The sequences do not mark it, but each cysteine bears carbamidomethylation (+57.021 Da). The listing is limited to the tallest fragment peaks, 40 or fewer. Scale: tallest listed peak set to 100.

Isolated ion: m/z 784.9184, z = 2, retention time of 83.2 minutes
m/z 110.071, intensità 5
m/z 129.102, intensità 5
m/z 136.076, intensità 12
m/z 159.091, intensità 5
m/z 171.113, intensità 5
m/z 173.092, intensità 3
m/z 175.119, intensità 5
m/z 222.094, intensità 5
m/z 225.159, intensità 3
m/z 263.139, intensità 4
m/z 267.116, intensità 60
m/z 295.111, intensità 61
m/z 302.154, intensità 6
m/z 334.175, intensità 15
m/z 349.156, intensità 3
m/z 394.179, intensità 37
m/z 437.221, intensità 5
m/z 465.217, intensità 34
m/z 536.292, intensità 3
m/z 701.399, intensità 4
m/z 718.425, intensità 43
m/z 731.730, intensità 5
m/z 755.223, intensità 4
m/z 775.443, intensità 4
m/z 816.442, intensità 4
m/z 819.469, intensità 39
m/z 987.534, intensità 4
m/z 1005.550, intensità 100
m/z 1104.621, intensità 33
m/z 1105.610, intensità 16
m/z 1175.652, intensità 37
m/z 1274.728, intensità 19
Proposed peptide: MYVAVWTPYGILR
Probability correct: 99%
Calculated mass: 1567.8221 Da; Precursor mass error: +0.1 ppm; Explained intensity: 89%; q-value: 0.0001; Protein match: Coagulation factor XIII A chain (F13a1, Q8BH61); Organism: Mus musculus; Observed mass: 1567.822 Da; Order not fixed by the main ion series: M1-Y2, P8-L12
Fragment assignments:
136.076: immonium Y
159.091: immonium W
171.113: int. VA
175.119: y1
263.139: int. YV
267.116: a2
295.111: b2
334.175: int. YVA
394.179: b3
437.221: a4
465.217: b4
701.399: y6-NH3
718.425: y6
819.469: y7
987.534: y8-H2O
1005.550: y8
1104.621: y9
1175.652: y10
1274.728: y11

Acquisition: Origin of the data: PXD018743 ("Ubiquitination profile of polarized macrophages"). The sample is from Mus musculus. The study profiles protein ubiquitination in mouse macrophages polarized by different stimuli. Macrophages treated with PBS (control), LPS (pro-inflammatory) or IL-4 (alternative stimulation) were subjected to ubiquitin-remnant (K-ε-GG) peptide enrichment and label-free LC-MS/MS, one run per condition. Conditions of this sample: material: macrophages; treatment: interleukin-4; extract: K-ε-GG ubiquitin remnant peptide enrichment. The digesting enzyme was trypsin. Instrument: Q Exactive; fragmentation: HCD.